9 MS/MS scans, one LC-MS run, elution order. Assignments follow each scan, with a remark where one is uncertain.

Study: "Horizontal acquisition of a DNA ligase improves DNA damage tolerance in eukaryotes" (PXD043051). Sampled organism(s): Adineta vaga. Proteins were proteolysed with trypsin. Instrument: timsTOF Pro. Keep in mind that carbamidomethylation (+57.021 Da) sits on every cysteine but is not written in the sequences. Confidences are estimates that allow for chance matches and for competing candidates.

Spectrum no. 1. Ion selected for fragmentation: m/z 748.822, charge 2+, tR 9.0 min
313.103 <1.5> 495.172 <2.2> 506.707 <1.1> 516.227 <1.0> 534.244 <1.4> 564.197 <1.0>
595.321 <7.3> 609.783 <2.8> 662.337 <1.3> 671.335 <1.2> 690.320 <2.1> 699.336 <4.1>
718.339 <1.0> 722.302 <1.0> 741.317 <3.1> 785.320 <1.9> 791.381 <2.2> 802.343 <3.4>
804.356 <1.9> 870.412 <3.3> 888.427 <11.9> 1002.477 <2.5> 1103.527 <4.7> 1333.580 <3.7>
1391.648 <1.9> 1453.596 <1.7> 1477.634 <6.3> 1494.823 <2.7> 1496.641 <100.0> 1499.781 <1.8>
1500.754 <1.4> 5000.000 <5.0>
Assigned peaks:
mz,ion
534.244,y4
662.337,y5
791.381,y6
888.427,y7
1002.477,y8
1103.527,y9
609.783,y10^2
1333.580,y11
495.172,b4
516.227,y4-18
1496.641,parent
Best candidate: YDDTNPEKEEEK, probability 99%
Modified residues: none | Matched intensity: 71%

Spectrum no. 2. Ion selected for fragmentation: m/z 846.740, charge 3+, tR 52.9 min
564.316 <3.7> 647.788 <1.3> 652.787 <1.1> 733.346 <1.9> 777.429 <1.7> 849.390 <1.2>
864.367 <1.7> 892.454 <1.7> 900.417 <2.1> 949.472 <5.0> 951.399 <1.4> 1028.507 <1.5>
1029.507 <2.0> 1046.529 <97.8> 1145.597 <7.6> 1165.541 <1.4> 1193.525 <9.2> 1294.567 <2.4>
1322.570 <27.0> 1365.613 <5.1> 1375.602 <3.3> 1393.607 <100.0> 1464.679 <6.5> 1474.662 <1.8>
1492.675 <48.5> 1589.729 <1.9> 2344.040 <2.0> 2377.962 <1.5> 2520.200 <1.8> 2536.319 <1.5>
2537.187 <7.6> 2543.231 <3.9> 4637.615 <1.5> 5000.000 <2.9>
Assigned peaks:
mz,ion
564.316,y5
777.429,y7
892.454,y8
949.472,y9
1046.529,y10
1145.597,y11
951.399,b8
1193.525,b10
1322.570,b11
1393.607,b12
1492.675,b13
1589.729,b14
1029.507,y10-17
652.787,b11-18^2
1375.602,b12-18
1474.662,b13-18
1294.567,a11
1365.613,a12
1464.679,a13
Best candidate: SIEM[Oxidation]HHEALEEAVPGDNVGFNVK, probability 90%
Modified residues: oxidation on M4 | Matched intensity: 91%

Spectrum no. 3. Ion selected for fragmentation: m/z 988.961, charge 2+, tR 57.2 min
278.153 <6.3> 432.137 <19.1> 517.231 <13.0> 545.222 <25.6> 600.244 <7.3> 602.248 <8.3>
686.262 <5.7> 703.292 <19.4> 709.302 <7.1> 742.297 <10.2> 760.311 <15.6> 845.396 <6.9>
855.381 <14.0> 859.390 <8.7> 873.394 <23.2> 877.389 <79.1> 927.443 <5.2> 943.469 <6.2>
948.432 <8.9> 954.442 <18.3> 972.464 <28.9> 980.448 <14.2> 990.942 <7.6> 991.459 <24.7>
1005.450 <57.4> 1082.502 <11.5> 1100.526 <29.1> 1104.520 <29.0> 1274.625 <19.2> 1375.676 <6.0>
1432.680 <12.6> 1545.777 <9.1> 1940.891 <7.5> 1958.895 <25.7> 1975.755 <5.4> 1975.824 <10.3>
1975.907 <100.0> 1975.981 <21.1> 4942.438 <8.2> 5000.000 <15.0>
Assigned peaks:
mz,ion
278.153,y2
709.302,y6
877.389,y8
948.432,y9
1005.450,y10
1104.520,y11
1274.625,y13
1375.676,y14
1432.680,y15
1545.777,y16
432.137,b4
545.222,b5
602.248,b6
703.292,b7
760.311,b8
873.394,b9
972.464,b10
1100.526,b12
859.390,y8-18
686.262,b7-17
742.297,b8-18
855.381,b9-18
1082.502,b12-18
845.396,a9
980.448,parent-17^2
600.244,PACGDV internal
Best candidate: SNDDIGTGLVGAPACGDVMK, probability 99%
Modified residues: only the fixed ones | Matched intensity: 64%

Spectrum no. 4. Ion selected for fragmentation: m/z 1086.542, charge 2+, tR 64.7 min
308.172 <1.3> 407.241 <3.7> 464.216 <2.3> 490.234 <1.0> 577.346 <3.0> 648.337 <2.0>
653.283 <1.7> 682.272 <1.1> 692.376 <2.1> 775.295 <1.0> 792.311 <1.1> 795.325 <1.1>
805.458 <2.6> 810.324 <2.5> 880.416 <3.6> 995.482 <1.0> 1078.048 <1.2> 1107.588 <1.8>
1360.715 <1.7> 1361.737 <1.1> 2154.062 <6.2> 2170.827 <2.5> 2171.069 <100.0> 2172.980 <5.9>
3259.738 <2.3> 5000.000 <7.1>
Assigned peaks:
mz,ion
464.216,y4
648.337,y6
308.172,b3
407.241,b4
577.346,b6
692.376,b7
805.458,b8
Best candidate: GHIVGIDLGTTNSCVAIMEGK, probability 90%
Modified residues: only the fixed ones | Matched intensity: 11%

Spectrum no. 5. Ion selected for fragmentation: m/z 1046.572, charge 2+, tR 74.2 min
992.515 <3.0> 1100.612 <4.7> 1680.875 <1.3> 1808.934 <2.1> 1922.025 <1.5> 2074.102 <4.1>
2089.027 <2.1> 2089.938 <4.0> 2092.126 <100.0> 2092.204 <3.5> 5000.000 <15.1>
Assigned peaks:
mz,ion
1100.612,y10
1680.875,y15
1808.934,y16
1922.025,y17
992.515,b9
2092.126,parent
Best candidate: VAIQLNDTHPALTVAELMR, probability 60% / none of these, probability 40%

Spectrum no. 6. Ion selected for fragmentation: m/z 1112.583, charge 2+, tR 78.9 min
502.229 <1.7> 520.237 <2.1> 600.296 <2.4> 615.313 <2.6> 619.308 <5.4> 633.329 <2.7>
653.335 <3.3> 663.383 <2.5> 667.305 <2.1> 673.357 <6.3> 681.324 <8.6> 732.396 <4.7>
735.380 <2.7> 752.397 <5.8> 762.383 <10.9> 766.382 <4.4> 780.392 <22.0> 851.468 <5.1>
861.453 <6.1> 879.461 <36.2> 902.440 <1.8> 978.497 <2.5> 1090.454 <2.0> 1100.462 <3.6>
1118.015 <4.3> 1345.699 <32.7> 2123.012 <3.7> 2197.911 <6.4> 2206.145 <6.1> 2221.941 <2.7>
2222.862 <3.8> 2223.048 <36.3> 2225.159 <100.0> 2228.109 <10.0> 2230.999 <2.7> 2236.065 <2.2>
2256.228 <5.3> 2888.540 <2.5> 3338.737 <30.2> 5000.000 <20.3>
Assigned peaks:
mz,ion
1345.699,y13
673.357,y13^2
681.324,b6
780.392,b7
879.461,b8
762.383,b7-18
861.453,b8-18
752.397,a7
851.468,a8
520.237,PGTTY internal
Best candidate: LFSEGFVVPPGTTYTAIEAPK, probability 60% / none of these, probability 40%

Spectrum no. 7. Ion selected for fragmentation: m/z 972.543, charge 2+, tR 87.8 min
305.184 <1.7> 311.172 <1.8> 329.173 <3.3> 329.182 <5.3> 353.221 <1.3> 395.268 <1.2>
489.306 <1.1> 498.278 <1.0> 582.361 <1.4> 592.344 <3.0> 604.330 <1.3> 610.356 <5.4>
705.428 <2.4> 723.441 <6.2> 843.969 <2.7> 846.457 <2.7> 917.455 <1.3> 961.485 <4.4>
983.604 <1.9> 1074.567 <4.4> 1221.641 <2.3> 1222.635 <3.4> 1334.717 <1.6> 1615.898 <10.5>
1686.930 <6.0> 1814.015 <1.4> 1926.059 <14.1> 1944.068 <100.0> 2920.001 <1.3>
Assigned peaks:
mz,ion
305.184,y3
489.306,y5
604.330,y6
846.457,y8
961.485,y9
1074.567,y10
1221.641,y11
1334.717,y12
1615.898,y15
1686.930,y16
843.969,y16^2
329.182,b3
610.356,b6
723.441,b7
311.172,b3-18
592.344,b6-18
705.428,b7-18
582.361,a6
1944.068,parent
353.221,APAI internal
395.268,PAII internal
1222.635,y11+i
Best candidate: EKAPAIIFIDELDAIGTK, probability 99%
Modified residues: none | Matched intensity: 87%

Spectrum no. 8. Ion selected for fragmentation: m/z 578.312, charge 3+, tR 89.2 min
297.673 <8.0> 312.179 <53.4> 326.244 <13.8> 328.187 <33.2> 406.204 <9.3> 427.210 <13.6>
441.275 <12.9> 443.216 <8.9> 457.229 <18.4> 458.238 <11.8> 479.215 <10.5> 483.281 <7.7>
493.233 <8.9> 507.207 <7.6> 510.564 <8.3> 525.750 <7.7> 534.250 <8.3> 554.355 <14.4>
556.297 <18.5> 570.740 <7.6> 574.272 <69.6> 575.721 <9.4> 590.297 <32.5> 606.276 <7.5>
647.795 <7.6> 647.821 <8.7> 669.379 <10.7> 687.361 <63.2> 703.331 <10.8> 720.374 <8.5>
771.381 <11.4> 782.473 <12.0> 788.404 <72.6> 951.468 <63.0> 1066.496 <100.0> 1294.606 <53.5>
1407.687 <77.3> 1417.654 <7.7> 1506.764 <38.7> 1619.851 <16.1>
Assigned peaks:
mz,ion
312.179,y2
427.210,y3
574.272,y4
687.361,y5
788.404,y6
951.468,y7
1066.496,y8
590.297,y9^2
1294.606,y10
647.795,y10^2
1407.687,y11
1506.764,y12
1619.851,y13
326.244,b3
554.355,b5
782.473,b7
771.381,y6-17
328.187,VLD internal
457.229,LDID internal
493.233,IDYT internal
507.207,DIDY internal
Best candidate: LLVLDIDYTLFDHR, probability 99%
Modified residues: none | Matched intensity: 81%

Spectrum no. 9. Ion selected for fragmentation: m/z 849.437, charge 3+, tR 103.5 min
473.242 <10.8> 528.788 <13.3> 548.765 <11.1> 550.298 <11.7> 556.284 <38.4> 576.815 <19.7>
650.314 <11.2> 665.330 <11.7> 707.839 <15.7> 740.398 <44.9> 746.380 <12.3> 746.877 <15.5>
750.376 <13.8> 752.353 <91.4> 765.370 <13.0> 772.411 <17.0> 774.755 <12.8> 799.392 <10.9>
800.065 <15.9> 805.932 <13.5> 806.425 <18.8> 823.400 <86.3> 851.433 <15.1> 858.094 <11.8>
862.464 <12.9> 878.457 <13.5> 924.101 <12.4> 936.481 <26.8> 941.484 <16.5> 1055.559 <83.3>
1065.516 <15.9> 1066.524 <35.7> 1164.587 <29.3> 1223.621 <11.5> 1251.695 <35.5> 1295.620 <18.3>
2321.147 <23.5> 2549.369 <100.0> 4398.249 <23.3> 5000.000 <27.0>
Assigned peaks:
mz,ion
550.298,y4
665.330,y5
752.353,y6
823.400,y7
936.481,y8
1065.516,y9
1164.587,y10
1295.620,y11
746.380,y13^2
1055.559,b9
1251.695,b11
473.242,MVEL internal
556.284,PVMVE internal
746.877,y13^2+i
Best candidate: QLLEELSELPVMVELASDFLDR, probability 90%
Modified residues: none | Matched intensity: 48%